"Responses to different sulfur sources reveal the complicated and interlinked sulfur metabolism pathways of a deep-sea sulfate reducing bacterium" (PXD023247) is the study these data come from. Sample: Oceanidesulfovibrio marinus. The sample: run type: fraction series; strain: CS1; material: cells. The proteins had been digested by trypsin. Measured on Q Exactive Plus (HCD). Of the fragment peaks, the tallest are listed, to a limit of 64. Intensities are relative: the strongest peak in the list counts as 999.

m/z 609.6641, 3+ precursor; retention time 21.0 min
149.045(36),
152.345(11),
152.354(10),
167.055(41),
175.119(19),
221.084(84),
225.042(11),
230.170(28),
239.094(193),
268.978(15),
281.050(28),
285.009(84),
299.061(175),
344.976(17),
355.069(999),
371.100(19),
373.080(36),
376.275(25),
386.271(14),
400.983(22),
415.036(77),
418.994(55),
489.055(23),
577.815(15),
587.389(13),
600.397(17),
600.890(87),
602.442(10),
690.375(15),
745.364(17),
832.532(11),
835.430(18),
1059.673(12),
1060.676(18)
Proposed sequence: [TMT6plex]-TQRPEGAIPAEMAAR
Reliability: 0.60
Alternatives: anything else (0.40)
Assigned peaks: y1 = 175.119; whole tag = 230.170; a3 = 587.389; b11^2 = 690.375; y7 = 745.364